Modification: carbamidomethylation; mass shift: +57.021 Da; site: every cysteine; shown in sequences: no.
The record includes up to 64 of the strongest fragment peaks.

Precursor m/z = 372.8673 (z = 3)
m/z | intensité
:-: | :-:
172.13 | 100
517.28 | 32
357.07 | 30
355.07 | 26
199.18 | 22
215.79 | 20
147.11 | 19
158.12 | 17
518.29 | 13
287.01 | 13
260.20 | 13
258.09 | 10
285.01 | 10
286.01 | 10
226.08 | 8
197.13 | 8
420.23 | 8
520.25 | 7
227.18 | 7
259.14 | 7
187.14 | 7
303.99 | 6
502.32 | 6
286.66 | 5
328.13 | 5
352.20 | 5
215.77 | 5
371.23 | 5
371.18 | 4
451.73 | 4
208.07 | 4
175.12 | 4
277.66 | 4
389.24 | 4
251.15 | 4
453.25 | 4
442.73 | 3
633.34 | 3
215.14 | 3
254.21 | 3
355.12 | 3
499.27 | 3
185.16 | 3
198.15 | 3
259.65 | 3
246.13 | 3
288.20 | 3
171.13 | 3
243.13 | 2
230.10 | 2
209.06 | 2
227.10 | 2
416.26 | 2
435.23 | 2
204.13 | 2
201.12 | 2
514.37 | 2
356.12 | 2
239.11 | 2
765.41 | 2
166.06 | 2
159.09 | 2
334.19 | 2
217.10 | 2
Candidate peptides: {"TIHTFPCLK": 0.99}
PTMs: only the fixed ones | Theoretical neutral mass: 1115.5798 Da | Explained intensity: 24% | Bond coverage: 7 of 8 | Taxon: Bos taurus | Order not shown by the fragments: T1-I2
Fragment assignments:
* 517.28 = y4+
* 147.11 = y1+
* 260.20 = y2+
* 197.13 = b2-H2O+
* 420.23 = y3+
* 259.14 = y4++
* 187.14 = a2+
* 352.20 = b3+
* 371.18 = int(PCL)
* 451.73 = y7++
* 453.25 = b4+
* 442.73 = y7-H2O++
* 215.14 = b2+
* 499.27 = y8-H2O++
* 435.23 = b4-H2O+
* 334.19 = b3-H2O+

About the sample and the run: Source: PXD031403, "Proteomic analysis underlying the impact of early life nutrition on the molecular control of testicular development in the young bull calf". Sample source (organism): Bos taurus. Protease used: trypsin. Acquisition details: instrument Q Exactive, fragmentation HCD.